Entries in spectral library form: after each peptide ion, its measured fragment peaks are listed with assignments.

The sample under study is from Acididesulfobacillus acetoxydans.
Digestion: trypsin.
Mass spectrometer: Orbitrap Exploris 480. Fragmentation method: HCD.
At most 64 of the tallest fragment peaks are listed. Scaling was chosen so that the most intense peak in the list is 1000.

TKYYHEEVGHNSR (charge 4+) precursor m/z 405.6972
102.056 121 = imm. E
110.072 481 = imm. H
120.082 95
129.103 1000
133.062 202
136.076 681 = imm. Y
147.114 103
173.093 166
174.157 74
175.120 344 = y1
198.867 78
201.088 117
231.097 86
234.355 86
235.146 205
243.639 127
257.132 96 = y4++
266.139 79
266.173 152
274.189 204
281.632 206
290.637 287
299.179 126
301.171 197
301.664 122
305.689 666
326.173 111 = y6-H2O++
332.154 85
375.237 158
376.192 267 = y3
390.242 78
399.213 520
426.736 96
448.232 192
464.210 304 = y8++
476.780 101
486.268 161
498.279 968
501.240 136
504.284 116
513.320 123
531.270 322
532.751 265 = y9++
549.283 225
557.812 131
558.307 137
562.255 179
570.272 212 = y5
592.327 153
597.352 339
601.333 211
605.306 124
610.354 279
614.280 84 = y10++
615.288 219
620.318 918
623.331 137
638.462 80
668.381 146
669.348 131 = y6
719.390 297
Confidence in the match: very high

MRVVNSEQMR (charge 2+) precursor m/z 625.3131
101.071 135 = imm. Q
104.053 371 = imm. M
112.087 135 = imm. R-NH3
115.087 120
129.103 212
131.082 147
158.093 206 = y1-NH3
159.077 146
174.071 92
175.120 825 = y1
219.117 105
229.100 91
244.167 198
271.124 842 = b2-NH3
284.088 78
288.150 247 = b2
289.133 155 = y2-NH3
306.161 96 = y2
353.112 142
370.192 247 = b3-NH3
371.122 78
434.221 415 = y3
469.262 92 = b4-NH3
486.287 185 = b4
530.307 133
551.282 226 = y9-NH3++
551.776 91
559.790 93 = y9++
591.833 130
592.837 351
600.329 161 = b5
602.344 103
604.300 131
607.794 76
608.293 174
610.309 162
615.796 87
616.312 478 = prec-H2O++
616.804 759 = prec-NH3++
643.388 115
650.294 204 = y5
687.369 136 = b6
722.393 107
746.330 75 = y6-H2O
747.299 114 = y6-NH3
764.338 538 = y6
777.406 109
778.409 280
779.410 475
788.417 141 = a7
816.406 559 = b7
863.405 599 = y7
864.422 237
877.464 111
927.487 128
944.469 467 = b8
962.479 1000 = y8
991.492 155
1001.555 101
1002.562 117
1047.520 335
1075.514 264 = b9
1093.512 163
1101.551 160 = y9-NH3
Confidence in the match: very high

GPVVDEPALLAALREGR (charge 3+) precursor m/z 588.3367
102.056 13 = imm. E
104.053 30
127.087 286 = a2
129.103 14
155.082 502 = b2
169.098 14 = internal PA
169.134 50 = internal PV-CO
171.151 21
175.120 23 = y1
197.130 27 = internal PV
215.104 11 = internal VD
226.156 113 = a3
232.142 72 = y2
236.141 11 = b3-H2O
254.117 13
254.151 288 = b3
282.183 12 = internal PAL
308.199 22
325.226 86 = a4
353.221 30 = b4
361.185 13 = y3
369.179 13
388.232 22
437.266 13
437.765 17
468.246 14 = b5
487.302 36
499.811 13 = y9++
526.247 12
535.330 19 = y10++
553.258 12
569.322 30
575.348 30 = y11-NH3++
582.658 12 = prec-NH3+++
583.857 543 = y11++
639.375 54 = y12-H2O++
640.367 13
645.374 16
648.379 499 = y12++
684.382 20 = y6-NH3
696.885 16 = y13-H2O++
697.385 22 = y13-NH3++
701.414 12 = y6
705.893 897 = y13++
708.361 10
746.420 17 = y14-H2O++
755.427 1000 = y14++
759.414 13
772.448 25 = y7
796.461 12
804.961 335 = y15++
805.158 10
807.403 13
809.956 13
816.405 10
868.504 35 = y8-NH3
873.513 24
885.534 18 = y8
934.503 12
981.586 12 = y9-NH3
1149.672 13 = y11-NH3
1179.643 16
1278.703 16
Confidence in the match: very high

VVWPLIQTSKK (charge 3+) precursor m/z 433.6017
120.082 349
120.385 71
127.088 179
129.103 642 = y1-H2O
130.087 211 = y1-NH3
132.082 149
136.077 69
143.119 146
147.114 301 = y1
159.093 991 = imm. W
159.108 99
159.114 53
163.204 72
170.060 324
171.150 1000 = a2
175.120 77
183.151 270 = internal PL-CO
187.088 72
187.146 74
199.146 258 = b2
199.182 152
202.711 73
211.146 217 = internal PL
233.166 63
251.371 70
256.145 75
258.162 117
286.160 98
377.020 60
380.731 68
397.227 79 = internal WPL
449.284 131 = y8-NH3++
457.789 851 = y8++
463.288 173 = y4
471.263 140
473.271 115
473.769 139
482.281 83 = b4
519.789 79
523.817 80
525.816 108
528.812 108
540.337 64
542.321 245 = y9-NH3++
550.832 269 = y9++
569.344 121
574.320 117 = y5-NH3
576.347 92
591.348 156 = y5
603.342 132
693.406 74
704.435 290 = y6
767.419 87
769.455 196
817.517 250 = y7
914.576 655 = y8
Confidence in the match: very high